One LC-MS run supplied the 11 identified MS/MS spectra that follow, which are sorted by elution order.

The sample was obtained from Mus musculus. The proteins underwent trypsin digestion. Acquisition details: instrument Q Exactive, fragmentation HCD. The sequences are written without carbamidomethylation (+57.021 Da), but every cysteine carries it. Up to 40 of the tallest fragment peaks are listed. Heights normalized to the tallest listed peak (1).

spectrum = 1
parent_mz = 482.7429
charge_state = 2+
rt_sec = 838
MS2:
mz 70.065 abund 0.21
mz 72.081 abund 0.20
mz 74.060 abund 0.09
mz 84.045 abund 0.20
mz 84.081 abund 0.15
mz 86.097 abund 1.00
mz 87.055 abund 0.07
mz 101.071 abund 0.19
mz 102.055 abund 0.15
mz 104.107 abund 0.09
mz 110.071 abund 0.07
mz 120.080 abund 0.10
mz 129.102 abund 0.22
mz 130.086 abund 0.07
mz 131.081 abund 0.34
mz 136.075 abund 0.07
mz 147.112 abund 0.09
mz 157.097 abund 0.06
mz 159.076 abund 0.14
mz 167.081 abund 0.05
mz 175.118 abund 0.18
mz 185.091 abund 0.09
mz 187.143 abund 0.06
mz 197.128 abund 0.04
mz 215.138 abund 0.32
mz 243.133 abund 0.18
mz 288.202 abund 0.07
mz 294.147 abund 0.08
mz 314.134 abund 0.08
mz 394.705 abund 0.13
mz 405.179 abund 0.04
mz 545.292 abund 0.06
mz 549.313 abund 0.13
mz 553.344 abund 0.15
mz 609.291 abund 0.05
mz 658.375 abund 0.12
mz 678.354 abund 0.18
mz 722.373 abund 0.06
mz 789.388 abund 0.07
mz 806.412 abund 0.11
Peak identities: 86.10 imm L/I; 131.08 a2; 84.05 imm E-H2O; 101.07 imm Q; 175.12 y1; 678.35 y5; 102.06 imm E; 159.08 b2; 394.71 y6-H2O^2+; 549.31 y4; 806.41 y6; 120.08 imm F; 789.39 y6-NH3; 87.06 imm N; 288.20 y2
Call: SAQENFLR
Match probability: 0.99

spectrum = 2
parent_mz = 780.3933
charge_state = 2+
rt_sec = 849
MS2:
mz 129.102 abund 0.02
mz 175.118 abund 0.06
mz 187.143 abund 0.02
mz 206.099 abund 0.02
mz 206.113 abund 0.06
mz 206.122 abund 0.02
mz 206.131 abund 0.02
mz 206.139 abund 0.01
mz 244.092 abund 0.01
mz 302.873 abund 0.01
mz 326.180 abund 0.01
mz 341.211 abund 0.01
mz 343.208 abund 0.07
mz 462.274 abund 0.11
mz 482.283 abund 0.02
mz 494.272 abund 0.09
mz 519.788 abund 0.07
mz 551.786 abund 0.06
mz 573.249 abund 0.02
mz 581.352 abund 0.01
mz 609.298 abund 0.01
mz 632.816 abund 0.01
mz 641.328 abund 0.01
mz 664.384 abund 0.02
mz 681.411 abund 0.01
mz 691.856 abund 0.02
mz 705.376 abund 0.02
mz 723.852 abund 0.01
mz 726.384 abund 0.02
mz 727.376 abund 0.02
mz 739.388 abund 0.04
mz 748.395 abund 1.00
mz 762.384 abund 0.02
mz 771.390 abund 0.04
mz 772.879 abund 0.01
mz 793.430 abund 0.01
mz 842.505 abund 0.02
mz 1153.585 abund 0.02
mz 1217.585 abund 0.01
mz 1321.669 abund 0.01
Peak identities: 748.40 precursor-CH4SO^2+; 462.27 y8-CH4SO^2+; 494.27 y8^2+; 519.79 y9-CH4SO^2+; 343.21 y3; 175.12 y1; 551.79 y9^2+; 771.39 precursor-H2O^2+; 691.86 y12-CH4SO^2+; 482.28 y4-NH3; 1153.59 b10-CH4SO; 187.14 a2; 573.25 b5; 723.85 y12^2+; 1321.67 b12-CH4SO; 326.18 y3-NH3; 681.41 y6-CH4SO; 1217.59 b10; 581.35 y5-NH3; 609.30 b10^2+
Call: LTQDDLEM(+15.99)VRPAR
Match probability: 0.90

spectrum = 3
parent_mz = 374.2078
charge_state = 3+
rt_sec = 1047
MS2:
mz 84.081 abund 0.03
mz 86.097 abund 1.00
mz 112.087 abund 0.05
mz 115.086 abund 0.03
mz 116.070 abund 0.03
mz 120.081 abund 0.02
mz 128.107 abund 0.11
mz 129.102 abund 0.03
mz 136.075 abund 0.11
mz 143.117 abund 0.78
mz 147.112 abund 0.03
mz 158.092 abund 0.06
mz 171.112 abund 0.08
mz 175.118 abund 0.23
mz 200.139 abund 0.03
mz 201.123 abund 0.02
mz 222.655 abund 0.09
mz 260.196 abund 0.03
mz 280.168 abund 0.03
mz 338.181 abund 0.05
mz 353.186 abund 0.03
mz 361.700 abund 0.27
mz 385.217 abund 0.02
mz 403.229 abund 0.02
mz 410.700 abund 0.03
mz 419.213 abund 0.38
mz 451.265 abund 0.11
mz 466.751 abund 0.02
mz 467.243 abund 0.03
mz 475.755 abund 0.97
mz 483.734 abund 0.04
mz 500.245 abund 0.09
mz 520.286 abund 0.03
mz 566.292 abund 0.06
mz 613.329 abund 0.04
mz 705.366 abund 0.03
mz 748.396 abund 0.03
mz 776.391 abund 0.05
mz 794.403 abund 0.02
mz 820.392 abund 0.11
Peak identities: 86.10 imm L/I; 475.76 y7^2+; 143.12 a2; 419.21 y6^2+; 361.70 y5^2+; 175.12 y1; 136.08 imm Y; 451.27 y3; 820.39 y6-NH3; 500.25 internal-IDRD; 171.11 b2; 566.29 y4; 158.09 y1-NH3; 112.09 imm R-NH3; 338.18 y2; 467.24 y7-NH3^2+; 410.70 y6-NH3^2+; 353.19 y5-NH3^2+; 705.37 y5-NH3; 466.75 y7-H2O^2+; 385.22 internal-IDR
Call: GLIDRDLYR
Match probability: 0.99

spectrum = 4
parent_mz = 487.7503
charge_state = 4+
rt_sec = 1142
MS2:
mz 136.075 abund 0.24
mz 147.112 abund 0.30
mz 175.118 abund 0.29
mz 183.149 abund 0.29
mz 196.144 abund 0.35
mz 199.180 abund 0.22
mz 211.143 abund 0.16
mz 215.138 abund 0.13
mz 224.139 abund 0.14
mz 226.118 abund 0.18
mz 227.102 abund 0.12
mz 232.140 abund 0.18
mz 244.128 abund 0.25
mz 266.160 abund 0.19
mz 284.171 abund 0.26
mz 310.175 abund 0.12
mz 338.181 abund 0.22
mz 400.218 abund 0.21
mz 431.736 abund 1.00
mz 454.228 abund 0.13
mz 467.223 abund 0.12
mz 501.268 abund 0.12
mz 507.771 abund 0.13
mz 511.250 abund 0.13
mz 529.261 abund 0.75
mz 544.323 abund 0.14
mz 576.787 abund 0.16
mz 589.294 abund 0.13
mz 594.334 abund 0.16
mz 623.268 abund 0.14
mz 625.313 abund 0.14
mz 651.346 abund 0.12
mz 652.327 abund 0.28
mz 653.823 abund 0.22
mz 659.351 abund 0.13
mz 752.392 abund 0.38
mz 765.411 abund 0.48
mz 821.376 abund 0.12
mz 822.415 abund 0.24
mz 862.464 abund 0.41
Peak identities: 529.26 b5; 147.11 y1; 284.17 y2; 244.13 b2; 822.42 y6; 136.08 imm Y; 653.82 y11^2+; 400.22 b4; 266.16 y2-H2O; 226.12 b2-H2O; 576.79 y9^2+; 544.32 y4; 625.31 y10^2+; 659.35 y5; 511.25 b5-H2O; 501.27 a5; 227.10 b2-NH3
Call: KDGVELGPSDKYDFLHK
Match probability: 0.99

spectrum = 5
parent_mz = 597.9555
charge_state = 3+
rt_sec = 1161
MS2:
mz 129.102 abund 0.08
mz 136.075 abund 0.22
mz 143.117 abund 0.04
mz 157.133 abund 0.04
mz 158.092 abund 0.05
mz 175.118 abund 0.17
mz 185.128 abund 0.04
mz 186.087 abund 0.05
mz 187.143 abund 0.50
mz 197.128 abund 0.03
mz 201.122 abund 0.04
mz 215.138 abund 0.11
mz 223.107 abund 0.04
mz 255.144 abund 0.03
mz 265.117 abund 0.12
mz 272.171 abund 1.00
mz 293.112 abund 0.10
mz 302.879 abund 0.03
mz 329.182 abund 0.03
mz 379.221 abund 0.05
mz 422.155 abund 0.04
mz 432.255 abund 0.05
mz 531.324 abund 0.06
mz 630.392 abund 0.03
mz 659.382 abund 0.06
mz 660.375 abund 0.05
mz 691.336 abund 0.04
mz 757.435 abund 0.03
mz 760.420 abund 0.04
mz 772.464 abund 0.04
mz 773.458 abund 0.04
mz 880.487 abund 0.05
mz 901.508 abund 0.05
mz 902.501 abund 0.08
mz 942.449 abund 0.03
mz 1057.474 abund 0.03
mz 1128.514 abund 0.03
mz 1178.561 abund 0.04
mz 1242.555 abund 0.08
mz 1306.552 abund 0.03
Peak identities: 272.17 y2; 187.14 a2; 175.12 y1; 215.14 b2; 158.09 y1-NH3; 186.09 internal-NA; 255.14 y2-NH3; 197.13 b2-H2O; 329.18 b3
Call: TLNADLM(+15.99)M(+15.99)FAHKDPR
Match probability: 0.90

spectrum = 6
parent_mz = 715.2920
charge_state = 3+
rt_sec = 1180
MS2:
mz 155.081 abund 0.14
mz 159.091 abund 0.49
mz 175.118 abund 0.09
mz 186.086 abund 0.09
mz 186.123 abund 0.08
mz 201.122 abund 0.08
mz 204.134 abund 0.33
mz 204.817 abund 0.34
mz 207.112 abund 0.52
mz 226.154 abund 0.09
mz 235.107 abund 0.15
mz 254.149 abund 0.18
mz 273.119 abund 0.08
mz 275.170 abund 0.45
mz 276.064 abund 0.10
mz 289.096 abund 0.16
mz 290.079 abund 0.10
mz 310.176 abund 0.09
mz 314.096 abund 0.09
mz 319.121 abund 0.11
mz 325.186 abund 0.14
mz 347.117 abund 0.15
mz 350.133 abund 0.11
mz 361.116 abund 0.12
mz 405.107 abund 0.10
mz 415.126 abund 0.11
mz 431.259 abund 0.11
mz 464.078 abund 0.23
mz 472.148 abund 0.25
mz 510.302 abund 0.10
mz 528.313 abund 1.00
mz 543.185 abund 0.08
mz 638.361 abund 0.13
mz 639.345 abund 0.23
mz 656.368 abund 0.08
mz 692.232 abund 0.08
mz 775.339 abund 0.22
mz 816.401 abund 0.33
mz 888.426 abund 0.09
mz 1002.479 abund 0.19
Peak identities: 528.31 y6; 207.11 a2; 159.09 imm W; 275.17 y3; 204.13 y2; 816.40 y8; 639.35 y7-NH3; 1002.48 y9; 254.15 internal-PGV; 289.10 internal-QC; 347.12 internal-CW; 235.11 b2; 325.19 internal-PGVA; 155.08 internal-PG; 361.12 internal-CEA; 431.26 y5; 350.13 b3; 319.12 internal-CW-CO; 276.06 internal-DC; 290.08 internal-CE; 405.11 internal-DCE; 186.09 internal-GQ; 692.23 b6-H2O; 656.37 y7; 186.12 y2-H2O; 273.12 internal-SGQ
Call: SFDCEASGQCWCQPGVAGK
Match probability: 0.99

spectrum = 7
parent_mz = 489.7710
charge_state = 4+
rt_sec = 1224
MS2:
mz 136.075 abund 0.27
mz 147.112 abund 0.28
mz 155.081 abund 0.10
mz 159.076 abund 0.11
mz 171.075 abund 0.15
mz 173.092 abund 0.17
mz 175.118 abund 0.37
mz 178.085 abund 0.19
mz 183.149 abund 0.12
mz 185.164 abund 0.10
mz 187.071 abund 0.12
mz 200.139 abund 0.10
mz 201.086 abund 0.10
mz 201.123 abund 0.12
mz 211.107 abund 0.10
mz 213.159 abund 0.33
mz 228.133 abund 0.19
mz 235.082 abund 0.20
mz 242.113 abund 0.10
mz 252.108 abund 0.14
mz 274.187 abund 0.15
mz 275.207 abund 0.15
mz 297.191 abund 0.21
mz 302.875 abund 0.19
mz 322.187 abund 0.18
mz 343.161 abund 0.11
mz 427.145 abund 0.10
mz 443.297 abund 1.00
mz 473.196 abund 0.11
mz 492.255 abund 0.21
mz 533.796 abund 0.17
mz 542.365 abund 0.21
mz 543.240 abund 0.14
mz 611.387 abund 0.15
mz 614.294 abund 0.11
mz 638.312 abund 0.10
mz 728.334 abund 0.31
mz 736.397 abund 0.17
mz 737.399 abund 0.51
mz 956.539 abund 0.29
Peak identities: 443.30 y4; 956.54 y9; 147.11 y1; 297.19 internal-PAK; 542.37 y5; 533.80 y10-H2O^2+; 173.09 b2; 275.21 y2; 543.24 b6-H2O; 343.16 b4-H2O; 242.11 b3-H2O; 155.08 b2-H2O
Call: ATSTAELVVQGEEVVPAKK
Match probability: 0.90

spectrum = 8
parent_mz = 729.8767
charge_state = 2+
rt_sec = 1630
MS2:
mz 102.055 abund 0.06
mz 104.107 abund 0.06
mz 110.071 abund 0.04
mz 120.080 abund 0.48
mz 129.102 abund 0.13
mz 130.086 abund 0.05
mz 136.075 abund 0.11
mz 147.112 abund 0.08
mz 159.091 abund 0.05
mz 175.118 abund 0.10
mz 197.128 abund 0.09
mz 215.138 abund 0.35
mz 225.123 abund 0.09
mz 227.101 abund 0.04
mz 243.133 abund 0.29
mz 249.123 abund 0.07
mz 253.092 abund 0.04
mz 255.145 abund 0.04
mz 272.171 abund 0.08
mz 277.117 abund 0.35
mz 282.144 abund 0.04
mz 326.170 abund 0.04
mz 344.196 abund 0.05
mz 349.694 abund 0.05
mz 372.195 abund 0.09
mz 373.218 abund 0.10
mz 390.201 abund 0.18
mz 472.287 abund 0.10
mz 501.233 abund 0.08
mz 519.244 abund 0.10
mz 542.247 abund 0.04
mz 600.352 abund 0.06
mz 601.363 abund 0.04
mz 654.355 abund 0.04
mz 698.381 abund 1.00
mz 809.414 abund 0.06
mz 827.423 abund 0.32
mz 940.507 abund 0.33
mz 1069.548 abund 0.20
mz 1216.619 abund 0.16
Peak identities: 698.38 y6; 120.08 imm F; 215.14 a2; 277.12 internal-FE; 940.51 y8; 827.42 y7; 243.13 b2; 1069.55 y9; 390.20 b3; 1216.62 y10; 472.29 y4; 519.24 b4; 175.12 y1; 373.22 y3; 225.12 b2-H2O; 372.20 b3-H2O; 501.23 b4-H2O; 272.17 y2; 249.12 internal-FE-CO; 809.41 y7-H2O; 102.06 a1; 349.69 y6^2+; 227.10 internal-EP; 255.15 y2-NH3; 326.17 internal-PEV
Call: ELFELEPEVTPR
Match probability: 0.99

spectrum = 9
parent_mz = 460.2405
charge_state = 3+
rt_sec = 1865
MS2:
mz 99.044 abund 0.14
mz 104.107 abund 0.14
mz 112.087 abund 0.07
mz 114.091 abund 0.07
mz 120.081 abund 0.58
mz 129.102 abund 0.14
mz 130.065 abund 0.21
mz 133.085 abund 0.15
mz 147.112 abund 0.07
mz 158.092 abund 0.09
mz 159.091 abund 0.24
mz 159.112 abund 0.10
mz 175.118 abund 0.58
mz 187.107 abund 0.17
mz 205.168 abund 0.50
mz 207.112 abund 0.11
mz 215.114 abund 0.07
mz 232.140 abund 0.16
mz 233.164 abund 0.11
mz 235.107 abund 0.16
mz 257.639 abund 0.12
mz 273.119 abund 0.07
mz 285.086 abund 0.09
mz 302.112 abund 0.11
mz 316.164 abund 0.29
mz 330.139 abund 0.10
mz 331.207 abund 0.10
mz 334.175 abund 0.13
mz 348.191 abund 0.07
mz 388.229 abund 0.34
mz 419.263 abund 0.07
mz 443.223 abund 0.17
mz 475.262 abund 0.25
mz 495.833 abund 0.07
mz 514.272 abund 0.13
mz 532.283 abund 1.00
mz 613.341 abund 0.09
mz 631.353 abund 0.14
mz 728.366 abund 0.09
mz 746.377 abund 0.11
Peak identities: 532.28 y6; 175.12 y1; 120.08 imm F; 388.23 y4; 316.16 b3-H2O; 475.26 y5; 159.09 imm W; 187.11 b2; 232.14 y2; 235.11 internal-SF; 631.35 y7; 514.27 y6-H2O; 334.18 b3; 257.64 y6-H2O^2+; 302.11 internal-WD; 746.38 y8; 207.11 internal-SF-CO; 159.11 a2; 331.21 y3; 158.09 y1-NH3; 728.37 y8-H2O; 613.34 y7-H2O; 112.09 imm R-NH3; 215.11 y2-NH3; 348.19 internal-SFL
Call: VSFLWDVGSGVGR
Match probability: 0.99

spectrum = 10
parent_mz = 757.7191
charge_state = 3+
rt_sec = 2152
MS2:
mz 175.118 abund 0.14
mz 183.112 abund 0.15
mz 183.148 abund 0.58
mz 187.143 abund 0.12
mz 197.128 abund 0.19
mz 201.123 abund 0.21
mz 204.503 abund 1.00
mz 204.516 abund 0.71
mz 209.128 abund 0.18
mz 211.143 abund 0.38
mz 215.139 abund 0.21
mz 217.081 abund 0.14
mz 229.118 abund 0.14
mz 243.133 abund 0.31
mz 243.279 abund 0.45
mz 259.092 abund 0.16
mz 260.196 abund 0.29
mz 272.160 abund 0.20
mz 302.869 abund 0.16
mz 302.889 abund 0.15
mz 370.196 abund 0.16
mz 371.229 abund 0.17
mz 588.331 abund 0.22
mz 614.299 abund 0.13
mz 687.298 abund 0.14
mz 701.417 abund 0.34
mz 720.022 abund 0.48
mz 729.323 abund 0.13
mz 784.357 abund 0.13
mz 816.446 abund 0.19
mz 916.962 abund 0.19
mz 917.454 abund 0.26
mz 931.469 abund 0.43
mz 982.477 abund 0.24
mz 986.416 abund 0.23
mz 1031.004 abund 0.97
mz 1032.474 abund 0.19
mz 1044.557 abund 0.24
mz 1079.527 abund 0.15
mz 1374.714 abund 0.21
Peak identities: 1031.00 y18^2+; 183.15 a2; 720.02 y19^3+; 931.47 y8; 211.14 b2; 701.42 y6; 243.13 internal-EL; 260.20 y2; 982.48 y17^2+; 1044.56 y9; 588.33 y5; 215.14 internal-EL-CO; 201.12 internal-LS; 1374.71 y12; 816.45 y7; 916.96 y16^2+; 371.23 y3-H2O; 259.09 internal-EE; 183.11 internal-LS-H2O; 1079.53 y19^2+; 217.08 internal-SE; 687.30 internal-PMSEEL; 229.12 internal-ID; 784.36 b7; 614.30 b11^2+
Call: LPPMSEELSDKIDDLAQEIK
Match probability: 0.99

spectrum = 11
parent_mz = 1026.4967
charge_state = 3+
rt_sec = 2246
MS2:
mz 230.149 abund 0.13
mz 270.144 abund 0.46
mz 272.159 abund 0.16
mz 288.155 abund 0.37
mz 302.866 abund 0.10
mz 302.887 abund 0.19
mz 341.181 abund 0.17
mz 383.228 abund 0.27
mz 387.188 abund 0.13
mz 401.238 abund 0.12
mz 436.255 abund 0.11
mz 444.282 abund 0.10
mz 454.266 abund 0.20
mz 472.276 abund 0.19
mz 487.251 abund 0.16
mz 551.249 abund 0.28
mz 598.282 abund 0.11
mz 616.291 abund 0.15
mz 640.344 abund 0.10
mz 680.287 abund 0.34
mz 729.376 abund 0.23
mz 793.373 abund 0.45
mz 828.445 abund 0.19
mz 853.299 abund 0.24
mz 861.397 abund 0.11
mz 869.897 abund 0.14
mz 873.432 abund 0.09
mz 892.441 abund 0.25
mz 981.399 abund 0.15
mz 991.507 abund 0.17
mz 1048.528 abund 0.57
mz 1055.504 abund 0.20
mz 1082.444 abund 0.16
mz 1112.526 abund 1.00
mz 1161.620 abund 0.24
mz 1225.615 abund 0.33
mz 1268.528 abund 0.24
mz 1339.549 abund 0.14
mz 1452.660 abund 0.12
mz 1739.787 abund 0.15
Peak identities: 1112.53 y9; 1048.53 y9-CH4SO; 270.14 b3-H2O; 793.37 y6; 288.16 b3; 680.29 y5; 1225.62 y10; 551.25 y4; 383.23 b4-H2O; 892.44 y7; 729.38 y6-CH4SO; 1055.50 y8; 454.27 b5-H2O; 828.45 y7-CH4SO; 472.28 b5; 991.51 y8-CH4SO; 272.16 internal-SLA; 487.25 y4-CH4SO; 616.29 y5-CH4SO; 1739.79 b16; 230.15 internal-TK; 387.19 y3-NH3; 401.24 b4; 861.40 b16-H2O^2+; 444.28 a5; 640.34 b6-H2O
Call: SISLAWTKPM(+15.99)YDGGTDIIGYVLEM(+15.99)QEK
Match probability: 0.90